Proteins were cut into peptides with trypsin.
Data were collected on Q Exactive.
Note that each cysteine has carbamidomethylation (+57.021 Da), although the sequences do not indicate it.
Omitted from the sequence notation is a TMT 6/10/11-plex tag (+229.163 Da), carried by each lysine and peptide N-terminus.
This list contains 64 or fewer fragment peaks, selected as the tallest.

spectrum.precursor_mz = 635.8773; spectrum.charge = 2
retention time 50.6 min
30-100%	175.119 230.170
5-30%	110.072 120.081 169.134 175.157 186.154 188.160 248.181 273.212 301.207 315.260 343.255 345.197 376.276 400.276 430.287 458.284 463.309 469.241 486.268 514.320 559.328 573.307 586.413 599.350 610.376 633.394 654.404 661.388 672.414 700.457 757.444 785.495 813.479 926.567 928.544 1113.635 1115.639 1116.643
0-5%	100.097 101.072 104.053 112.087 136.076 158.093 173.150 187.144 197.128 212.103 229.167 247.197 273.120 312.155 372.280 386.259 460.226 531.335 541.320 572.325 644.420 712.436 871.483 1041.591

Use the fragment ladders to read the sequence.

The precursor sits at m/z 635.8773 with charge 2+, so the neutral mass is 1269.740 Da.

y ions read from the C-terminal end; the starting point is water plus a proton (19.018):
y1 175.119: +156.101 = R
y? 486.268: +311.149 = unidentified residues
y? 599.350: +113.082 = L/I
y? 712.436: +113.086 = L/I
y? 813.479: +101.043 = T
y? 926.567: +113.088 = L/I
MH+ minus the last y ion: 344.18 = D with the terminal +229.16

b ladder from the N-terminus, baseline proton = 1.007:
b1 345.197: +344.190 = D with the terminal +229.16
b2 458.284: +113.087 = L/I
b3 559.328: +101.044 = T
b4 672.414: +113.086 = L/I
b5 785.495: +113.081 = L/I

What the steps support is DLTLL[311.149]R; they leave the rest open. Any L could be I.

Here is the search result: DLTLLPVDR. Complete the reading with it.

311.149 = PVD (calculated 311.148)
The whole peptide comes to 1269.750 Da, against 1269.740 measured.

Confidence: 0.99
Matched peaks:
- 112.087: imm. R-NH3
- 158.093: y1-NH3
- 175.119: y1
- 230.170: cleaved tag
- 273.120: y2-NH3
- 312.155: PVD internal
- 345.197: b1
- 430.287: a2
- 458.284: b2
- 469.241: y4-NH3
- 486.268: y4
- 531.335: a3
- 541.320: b3-H2O
- 559.328: b3
- 599.350: y5
- 644.420: a4
- 654.404: b4-H2O
- 672.414: b4
- 712.436: y6
- 785.495: b5
- 813.479: y7
- 926.567: y8